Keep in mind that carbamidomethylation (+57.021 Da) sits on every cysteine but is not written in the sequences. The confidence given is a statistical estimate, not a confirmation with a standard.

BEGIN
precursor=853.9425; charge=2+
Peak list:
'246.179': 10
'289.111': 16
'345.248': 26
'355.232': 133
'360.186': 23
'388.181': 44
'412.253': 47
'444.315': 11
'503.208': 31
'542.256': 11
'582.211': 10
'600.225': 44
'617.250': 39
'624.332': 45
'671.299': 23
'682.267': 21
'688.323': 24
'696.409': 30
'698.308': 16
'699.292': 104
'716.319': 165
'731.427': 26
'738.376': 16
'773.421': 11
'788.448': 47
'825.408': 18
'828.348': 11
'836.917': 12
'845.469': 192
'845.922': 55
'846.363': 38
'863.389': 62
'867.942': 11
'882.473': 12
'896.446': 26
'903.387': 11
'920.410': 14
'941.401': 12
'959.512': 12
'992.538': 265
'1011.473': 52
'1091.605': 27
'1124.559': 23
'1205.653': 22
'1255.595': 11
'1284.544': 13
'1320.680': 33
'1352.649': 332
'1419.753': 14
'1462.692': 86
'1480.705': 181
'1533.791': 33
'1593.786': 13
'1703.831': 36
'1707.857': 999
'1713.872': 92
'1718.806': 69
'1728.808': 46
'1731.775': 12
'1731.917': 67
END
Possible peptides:
1) ILQPMLDASNPDPAPK [99%]
Cleavages seen: 11 of 15
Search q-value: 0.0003
Source protein: Homeobox protein PKNOX2 (Pknox2, Q8BG99)
Residues: 346-361
Protein's organism: Mus musculus
Annotated peaks:
412.253,y4
624.332,y6
738.376,y7
825.408,y8
896.446,y9
1011.473,y10
1124.559,y11
1255.595,y12
1352.649,y13
1480.705,y14
1593.786,y15
355.232,b3
696.409,b6
882.473,b8
1462.692,y14-H2O

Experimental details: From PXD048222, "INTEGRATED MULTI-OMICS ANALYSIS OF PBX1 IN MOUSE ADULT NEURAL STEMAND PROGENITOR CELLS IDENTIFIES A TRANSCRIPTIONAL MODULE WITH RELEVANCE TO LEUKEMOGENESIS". Derived from Mus musculus. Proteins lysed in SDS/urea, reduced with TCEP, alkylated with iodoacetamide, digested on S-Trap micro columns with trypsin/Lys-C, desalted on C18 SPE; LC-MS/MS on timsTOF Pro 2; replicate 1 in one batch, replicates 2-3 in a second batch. Digestion was done with trypsin. Which instrument? timsTOF Pro 2. Charge deconvolution was applied to those fragments whose charge was readable.